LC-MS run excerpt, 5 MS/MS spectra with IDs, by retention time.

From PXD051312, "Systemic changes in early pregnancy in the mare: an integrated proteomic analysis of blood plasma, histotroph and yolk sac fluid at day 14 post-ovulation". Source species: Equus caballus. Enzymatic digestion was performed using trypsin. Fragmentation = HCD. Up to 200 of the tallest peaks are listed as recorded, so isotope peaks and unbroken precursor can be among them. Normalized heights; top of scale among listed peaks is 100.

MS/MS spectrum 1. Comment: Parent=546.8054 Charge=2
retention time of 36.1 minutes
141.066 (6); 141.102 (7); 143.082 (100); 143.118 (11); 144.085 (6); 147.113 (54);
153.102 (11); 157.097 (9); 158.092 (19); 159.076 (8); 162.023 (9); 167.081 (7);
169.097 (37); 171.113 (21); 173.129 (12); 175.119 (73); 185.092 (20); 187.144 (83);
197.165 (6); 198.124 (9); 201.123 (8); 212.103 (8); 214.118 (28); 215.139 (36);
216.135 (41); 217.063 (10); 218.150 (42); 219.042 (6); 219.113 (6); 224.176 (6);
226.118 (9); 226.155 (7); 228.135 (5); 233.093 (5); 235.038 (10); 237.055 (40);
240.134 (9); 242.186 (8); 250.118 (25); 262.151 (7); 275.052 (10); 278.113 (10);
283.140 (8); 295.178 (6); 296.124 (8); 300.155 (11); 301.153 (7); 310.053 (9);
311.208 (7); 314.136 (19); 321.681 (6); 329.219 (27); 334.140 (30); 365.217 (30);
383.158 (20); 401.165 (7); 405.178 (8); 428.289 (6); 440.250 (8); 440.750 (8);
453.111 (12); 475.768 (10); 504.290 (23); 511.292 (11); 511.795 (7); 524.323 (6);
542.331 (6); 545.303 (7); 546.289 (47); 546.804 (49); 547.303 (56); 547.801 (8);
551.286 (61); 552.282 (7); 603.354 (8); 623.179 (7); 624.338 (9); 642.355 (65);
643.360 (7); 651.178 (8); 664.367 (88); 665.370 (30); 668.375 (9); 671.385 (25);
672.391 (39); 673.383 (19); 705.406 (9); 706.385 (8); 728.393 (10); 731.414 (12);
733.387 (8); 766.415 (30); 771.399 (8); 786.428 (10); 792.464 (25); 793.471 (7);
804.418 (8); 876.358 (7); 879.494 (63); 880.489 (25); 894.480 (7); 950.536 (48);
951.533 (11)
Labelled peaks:
b2 143.082
y6 664.367
y8 879.494
y5 551.286
p++ 13C 547.303
y1 147.113
p++ 546.804
y9 950.536
y2 218.150
y3 365.217
y6 13C 665.370
GEF internal 334.140
b3 214.118
SKL internal 329.219
y7 792.464
y9 13C 951.533
LGE internal 300.155
y10++ 511.292
y9++ 475.768
b8 728.393
p++ 13C2 547.801
GEFA internal 405.178
y2-NH3 201.123
y8++ 13C 440.750
b4-H2O 283.140
y8++ 440.250
y7 13C 793.471
b4 301.153
y10++ 13C 511.795
SKL-H2O internal 311.208
b6 542.331
b6-H2O 524.323
b2 13C 144.085
Assignment: AAASKLGEFAK
P(correct): 99%
Elemental formula: C49H81N13O15

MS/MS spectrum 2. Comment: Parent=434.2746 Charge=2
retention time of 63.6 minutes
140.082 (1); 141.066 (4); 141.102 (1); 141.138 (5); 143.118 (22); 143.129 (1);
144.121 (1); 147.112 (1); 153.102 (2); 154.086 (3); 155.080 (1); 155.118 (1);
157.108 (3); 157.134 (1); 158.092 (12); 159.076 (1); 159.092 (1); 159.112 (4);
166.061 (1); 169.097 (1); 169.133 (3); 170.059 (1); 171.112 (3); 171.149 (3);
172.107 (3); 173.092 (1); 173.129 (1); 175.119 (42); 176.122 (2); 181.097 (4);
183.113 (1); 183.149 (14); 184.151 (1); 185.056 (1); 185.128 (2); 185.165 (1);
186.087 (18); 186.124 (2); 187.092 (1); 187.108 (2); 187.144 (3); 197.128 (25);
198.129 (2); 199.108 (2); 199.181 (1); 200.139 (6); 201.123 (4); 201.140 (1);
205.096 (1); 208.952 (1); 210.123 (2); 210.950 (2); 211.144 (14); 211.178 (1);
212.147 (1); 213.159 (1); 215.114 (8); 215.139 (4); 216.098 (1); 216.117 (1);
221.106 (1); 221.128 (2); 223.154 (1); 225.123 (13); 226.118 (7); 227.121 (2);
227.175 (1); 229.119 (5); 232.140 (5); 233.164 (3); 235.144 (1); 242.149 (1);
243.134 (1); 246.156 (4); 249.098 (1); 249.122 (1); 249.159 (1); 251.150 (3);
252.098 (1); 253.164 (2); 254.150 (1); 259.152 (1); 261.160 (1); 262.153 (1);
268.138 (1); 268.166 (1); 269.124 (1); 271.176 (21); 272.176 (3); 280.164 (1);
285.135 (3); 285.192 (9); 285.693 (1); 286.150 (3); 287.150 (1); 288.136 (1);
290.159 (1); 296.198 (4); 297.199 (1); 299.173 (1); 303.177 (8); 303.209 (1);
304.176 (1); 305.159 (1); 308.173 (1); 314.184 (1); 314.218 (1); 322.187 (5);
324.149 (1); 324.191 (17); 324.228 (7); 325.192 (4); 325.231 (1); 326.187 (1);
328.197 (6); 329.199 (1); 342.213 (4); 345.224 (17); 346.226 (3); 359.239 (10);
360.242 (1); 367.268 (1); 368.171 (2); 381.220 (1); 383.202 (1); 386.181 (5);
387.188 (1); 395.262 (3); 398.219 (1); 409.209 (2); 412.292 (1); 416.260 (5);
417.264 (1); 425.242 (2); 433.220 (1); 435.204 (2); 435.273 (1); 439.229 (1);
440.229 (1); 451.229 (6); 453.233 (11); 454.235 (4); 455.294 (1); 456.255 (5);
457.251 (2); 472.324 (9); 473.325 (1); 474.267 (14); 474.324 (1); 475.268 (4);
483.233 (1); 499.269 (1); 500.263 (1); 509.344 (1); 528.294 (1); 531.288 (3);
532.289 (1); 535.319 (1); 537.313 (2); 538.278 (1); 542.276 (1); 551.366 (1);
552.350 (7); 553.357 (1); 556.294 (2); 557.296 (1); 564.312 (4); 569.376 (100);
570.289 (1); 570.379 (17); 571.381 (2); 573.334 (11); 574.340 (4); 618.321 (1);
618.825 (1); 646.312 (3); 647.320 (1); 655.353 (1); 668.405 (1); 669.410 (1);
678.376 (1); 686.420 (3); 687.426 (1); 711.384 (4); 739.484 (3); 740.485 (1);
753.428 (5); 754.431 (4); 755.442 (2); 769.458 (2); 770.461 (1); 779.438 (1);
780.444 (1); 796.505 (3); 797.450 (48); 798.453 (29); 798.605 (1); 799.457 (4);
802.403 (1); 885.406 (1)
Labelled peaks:
y5 569.376
y1 175.119
a4 271.176
b3 186.087
y5 13C 570.379
a3 158.092
y3 359.239
y5++ 285.192
y4 472.324
IPL internal 324.228
y5-NH3 552.350
y3-NH3 342.213
y2 246.156
y7 739.484
a4 13C 272.176
y8 796.505
y1-H2O 157.108
PLLA internal 395.262
y5 13C2 571.381
y1 13C 176.122
y4 13C 473.325
b4 299.173
b3 13C 187.092
y5-NH3 13C 553.357
y5++ 13C 285.693
y4-NH3 455.294
y3 13C 360.242
GIP internal 268.166
IPL internal 13C 325.231
y7 13C 740.485
y4 13C2 474.324
Assignment: AGGIPLLAR
P(correct): 99%
Elemental formula: C39H70N12O10
Likely interfering peptide: TFHLGVDDIQR [z=3] - b2 249.122, y2 303.177, b3 386.181, y3 416.260, b4 499.269, y4 531.288, y5 646.312, b6 655.353, y7 802.403, b8 885.406

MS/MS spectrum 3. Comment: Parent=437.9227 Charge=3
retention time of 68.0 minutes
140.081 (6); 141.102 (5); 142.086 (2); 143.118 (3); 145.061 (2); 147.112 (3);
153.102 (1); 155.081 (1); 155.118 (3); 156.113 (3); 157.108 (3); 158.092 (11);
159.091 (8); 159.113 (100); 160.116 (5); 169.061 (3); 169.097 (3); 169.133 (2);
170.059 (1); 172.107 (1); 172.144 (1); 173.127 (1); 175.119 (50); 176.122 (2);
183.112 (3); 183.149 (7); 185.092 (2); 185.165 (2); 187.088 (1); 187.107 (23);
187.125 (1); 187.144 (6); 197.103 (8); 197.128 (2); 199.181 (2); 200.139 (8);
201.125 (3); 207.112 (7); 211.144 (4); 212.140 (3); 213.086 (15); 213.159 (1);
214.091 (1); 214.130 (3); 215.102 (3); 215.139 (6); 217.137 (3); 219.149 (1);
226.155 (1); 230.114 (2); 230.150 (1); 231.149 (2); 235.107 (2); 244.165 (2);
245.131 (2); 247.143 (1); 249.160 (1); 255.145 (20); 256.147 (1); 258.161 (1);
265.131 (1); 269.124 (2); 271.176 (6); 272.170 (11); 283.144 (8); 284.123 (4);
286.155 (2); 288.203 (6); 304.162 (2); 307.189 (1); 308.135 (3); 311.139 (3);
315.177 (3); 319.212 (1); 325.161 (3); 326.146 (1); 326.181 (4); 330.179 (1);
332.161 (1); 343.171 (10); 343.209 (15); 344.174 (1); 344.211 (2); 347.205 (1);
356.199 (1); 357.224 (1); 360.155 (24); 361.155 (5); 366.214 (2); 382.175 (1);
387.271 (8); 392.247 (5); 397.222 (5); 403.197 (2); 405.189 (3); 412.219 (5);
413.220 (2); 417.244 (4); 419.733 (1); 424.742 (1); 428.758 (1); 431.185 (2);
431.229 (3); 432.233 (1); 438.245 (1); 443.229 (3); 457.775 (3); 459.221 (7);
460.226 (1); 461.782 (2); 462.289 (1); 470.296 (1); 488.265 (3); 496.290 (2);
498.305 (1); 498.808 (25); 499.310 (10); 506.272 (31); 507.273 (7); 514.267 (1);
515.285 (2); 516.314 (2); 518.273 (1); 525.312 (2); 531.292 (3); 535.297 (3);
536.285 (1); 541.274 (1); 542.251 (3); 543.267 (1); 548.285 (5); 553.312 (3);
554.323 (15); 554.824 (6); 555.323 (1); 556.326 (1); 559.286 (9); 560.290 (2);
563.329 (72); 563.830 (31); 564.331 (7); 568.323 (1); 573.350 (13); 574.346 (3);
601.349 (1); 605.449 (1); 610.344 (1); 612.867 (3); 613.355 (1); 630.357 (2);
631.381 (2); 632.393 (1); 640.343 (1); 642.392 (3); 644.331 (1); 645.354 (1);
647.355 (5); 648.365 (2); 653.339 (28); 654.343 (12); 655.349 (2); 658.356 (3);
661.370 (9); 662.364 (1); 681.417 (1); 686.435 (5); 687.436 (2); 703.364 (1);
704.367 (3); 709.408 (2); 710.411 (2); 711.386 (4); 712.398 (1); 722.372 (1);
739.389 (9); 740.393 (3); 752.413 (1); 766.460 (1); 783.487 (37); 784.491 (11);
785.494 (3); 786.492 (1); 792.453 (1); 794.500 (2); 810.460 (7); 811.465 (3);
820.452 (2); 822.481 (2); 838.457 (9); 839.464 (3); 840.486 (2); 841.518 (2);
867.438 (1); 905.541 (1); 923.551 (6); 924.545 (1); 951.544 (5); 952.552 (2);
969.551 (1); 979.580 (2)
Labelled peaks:
a2 159.113
y9++ 563.329
y1 175.119
y6 783.487
y9++ 13C 563.830
y8++ 498.808
b2 187.107
y9-H2O++ 554.323
y4 573.350
y6 13C 784.491
y1-NH3 158.092
EGR internal 343.171
y8++ 13C 499.310
imm(W) 159.091
y3 387.271
y9++ 13C2 564.331
PL-CO internal 183.149
y9-H2O++ 13C 554.824
y2 288.203
y2-NH3 271.176
a2 13C 160.116
PLW internal 397.222
y5 686.435
y6++ 392.247
PL internal 211.144
y10++ 612.867
GR internal 214.130
y6 13C2 785.494
EGR-H2O internal 325.161
b2-H2O 169.097
y1-H2O 157.108
PLWV internal 496.290
VL-CO internal 185.165
y1 13C 176.122
WV internal 286.155
y5 13C 687.436
y7-NH3++ 461.782
y8-NH3 979.580
y7++ 470.296
VL internal 213.159
y6-NH3 766.460
y6 13C3 786.492
y9-H2O++ 13C2 555.323
WV-CO internal 258.161
EGR internal 13C 344.174
Assignment: SVEGRPLWVLR
P(correct): 99%
Elemental formula: C60H98N18O15
Likely interfering peptide: KAPDFVFYAPR [z=3] - b2 200.139, y2 272.170, y3 343.209, b4 412.219, y4 506.272, b5 559.286, y5 653.339, b6 658.356, y6 752.413

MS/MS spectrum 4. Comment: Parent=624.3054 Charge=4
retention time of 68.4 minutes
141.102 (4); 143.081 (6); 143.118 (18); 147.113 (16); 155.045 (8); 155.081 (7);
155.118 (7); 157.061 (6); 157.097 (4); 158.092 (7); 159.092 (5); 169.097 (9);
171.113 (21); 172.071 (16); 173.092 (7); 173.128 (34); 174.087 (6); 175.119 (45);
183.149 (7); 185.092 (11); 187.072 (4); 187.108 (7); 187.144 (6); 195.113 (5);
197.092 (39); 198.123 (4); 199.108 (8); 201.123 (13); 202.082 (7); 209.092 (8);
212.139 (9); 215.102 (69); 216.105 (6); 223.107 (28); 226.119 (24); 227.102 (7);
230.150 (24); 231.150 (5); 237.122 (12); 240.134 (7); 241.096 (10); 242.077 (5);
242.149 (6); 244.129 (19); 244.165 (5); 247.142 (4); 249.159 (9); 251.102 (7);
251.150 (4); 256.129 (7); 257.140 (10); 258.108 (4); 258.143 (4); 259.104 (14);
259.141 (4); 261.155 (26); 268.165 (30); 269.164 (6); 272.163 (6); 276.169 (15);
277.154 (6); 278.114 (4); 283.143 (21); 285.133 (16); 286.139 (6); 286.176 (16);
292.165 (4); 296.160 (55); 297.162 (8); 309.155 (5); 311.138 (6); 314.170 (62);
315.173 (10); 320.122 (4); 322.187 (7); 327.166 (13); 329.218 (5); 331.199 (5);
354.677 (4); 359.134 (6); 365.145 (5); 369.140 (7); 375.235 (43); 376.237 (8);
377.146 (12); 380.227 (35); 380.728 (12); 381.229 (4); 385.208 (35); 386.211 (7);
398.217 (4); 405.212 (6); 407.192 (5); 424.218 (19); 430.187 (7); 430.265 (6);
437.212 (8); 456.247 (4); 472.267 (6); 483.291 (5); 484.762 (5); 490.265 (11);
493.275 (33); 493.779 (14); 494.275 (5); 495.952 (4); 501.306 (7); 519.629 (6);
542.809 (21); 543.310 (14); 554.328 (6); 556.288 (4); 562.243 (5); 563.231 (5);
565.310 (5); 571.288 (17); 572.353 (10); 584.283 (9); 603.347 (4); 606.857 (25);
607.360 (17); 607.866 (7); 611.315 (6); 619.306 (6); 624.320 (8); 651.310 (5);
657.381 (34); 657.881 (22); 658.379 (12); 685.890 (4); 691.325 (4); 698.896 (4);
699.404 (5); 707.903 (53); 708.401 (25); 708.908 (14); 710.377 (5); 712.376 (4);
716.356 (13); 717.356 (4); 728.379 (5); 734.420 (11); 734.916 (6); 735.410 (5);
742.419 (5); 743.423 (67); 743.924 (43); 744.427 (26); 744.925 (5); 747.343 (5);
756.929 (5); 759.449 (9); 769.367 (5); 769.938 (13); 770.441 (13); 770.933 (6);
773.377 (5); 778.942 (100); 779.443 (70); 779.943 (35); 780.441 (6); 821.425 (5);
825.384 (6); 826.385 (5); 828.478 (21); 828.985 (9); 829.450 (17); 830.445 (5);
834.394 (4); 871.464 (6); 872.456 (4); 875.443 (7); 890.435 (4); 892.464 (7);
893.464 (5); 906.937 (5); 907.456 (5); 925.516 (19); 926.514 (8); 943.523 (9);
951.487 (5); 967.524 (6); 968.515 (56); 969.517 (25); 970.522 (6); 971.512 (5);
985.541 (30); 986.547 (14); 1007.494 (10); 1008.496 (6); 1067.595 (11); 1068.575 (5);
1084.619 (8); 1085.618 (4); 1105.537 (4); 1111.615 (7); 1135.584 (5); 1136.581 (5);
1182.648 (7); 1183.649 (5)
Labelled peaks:
y2 261.155
b2 171.113
y3 424.218
y2-NH3 244.129
a2 143.118
y4 571.288
y1 147.113
y8 1007.494
y7 892.464
y7-NH3 875.443
y8 13C 1008.496
y9 1135.584
y7 13C 893.464
y6 821.425
y3-NH3 407.192
y9 13C 1136.581
y5-NH3 691.325
y13-NH3++ 834.394
y17++ 1105.537
y5++ 354.677
Assignment: IGNSYFKEEQYKDAIHFYNK
P(correct): 90%
Elemental formula: C116H164N28O34

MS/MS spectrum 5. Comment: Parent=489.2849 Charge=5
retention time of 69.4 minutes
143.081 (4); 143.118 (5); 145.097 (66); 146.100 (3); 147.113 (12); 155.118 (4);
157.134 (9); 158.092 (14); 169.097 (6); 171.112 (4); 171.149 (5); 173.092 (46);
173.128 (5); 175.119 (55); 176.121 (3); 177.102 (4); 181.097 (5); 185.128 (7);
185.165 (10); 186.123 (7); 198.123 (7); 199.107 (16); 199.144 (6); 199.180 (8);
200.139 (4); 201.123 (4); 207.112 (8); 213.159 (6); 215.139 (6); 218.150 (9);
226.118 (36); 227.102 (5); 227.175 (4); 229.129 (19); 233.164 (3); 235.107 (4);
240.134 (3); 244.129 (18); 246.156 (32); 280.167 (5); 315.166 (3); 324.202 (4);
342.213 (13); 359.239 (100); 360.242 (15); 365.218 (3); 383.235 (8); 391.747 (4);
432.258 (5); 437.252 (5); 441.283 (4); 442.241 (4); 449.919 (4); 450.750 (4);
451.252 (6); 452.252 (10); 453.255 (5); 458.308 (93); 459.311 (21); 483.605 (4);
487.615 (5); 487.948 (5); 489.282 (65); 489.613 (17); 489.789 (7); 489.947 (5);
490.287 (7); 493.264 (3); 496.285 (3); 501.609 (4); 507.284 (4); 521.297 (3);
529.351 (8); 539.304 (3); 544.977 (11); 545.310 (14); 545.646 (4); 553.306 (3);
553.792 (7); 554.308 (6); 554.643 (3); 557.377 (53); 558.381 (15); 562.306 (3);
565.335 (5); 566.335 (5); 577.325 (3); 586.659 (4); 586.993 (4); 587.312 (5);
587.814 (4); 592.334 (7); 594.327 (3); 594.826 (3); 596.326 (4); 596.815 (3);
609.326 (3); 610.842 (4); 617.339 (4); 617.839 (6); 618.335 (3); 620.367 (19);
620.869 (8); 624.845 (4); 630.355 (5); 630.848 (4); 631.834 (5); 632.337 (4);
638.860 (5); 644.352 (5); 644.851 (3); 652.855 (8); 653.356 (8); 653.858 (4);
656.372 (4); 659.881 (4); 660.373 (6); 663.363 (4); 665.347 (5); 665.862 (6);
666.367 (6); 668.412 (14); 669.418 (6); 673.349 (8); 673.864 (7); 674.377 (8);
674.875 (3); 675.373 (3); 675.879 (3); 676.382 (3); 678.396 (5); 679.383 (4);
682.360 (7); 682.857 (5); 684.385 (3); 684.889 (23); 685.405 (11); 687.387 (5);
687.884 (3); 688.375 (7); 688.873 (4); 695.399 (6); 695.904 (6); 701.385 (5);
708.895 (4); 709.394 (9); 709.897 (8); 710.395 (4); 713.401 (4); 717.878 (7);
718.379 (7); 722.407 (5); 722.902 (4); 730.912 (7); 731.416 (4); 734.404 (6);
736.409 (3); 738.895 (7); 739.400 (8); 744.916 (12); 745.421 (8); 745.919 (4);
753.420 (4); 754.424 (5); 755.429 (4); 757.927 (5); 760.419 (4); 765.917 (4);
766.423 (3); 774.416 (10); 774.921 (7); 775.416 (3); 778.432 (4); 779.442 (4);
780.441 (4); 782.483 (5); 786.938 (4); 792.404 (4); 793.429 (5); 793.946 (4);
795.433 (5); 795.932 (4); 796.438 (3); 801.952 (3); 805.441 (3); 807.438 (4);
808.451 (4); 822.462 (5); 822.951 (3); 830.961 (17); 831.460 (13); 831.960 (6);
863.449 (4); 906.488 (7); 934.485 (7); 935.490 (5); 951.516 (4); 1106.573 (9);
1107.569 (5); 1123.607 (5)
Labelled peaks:
y3 359.239
y4 458.308
a2 145.097
p^5 489.282
y1 175.119
y5 557.377
b2 173.092
b3-H2O 226.118
y2 246.156
y4 13C 459.311
y2-NH3 229.129
b3 244.129
b16++ 830.961
y5 13C 558.381
y3 13C 360.242
y6-NH3 668.412
y1-NH3 158.092
b16++ 13C 831.460
y3-NH3 342.213
VL-CO internal 185.165
LA-CO internal 157.134
b11 1106.573
y7-NH3++ 383.235
b14++ 13C 739.400
LL-CO internal 199.180
b13-H2O++ 673.349
b13++ 682.360
b14++ 738.895
b11++ 553.792
LA internal 185.128
b9 906.488
b20+++ 695.399
b12++ 617.839
b16+++ 554.308
VL internal 213.159
y6-NH3 13C 669.418
b16++ 13C2 831.960
VV internal 199.144
AP internal 169.097
b13++ 13C 682.857
VV-CO internal 171.149
b11 13C 1107.569
y7 782.483
b15++ 795.433
b7 665.347
b15++ 13C 795.932
LL internal 227.175
b8 778.432
b17+++ 13C 586.993
b8-H2O 760.419
b17+++ 586.659
b8 13C 779.442
AA internal 143.081
y4-NH3 441.283
y7++ 391.747
y1 13C 176.121
a2 13C 146.100
b16+++ 13C 554.643
b4 315.166
b15++ 13C2 796.438
b12-NH3++ 609.326
b12++ 13C 618.335
Assignment: TAAAGHRLQAEKELLAPQVVLAR
P(correct): 99%
Elemental formula: C107H184N34O31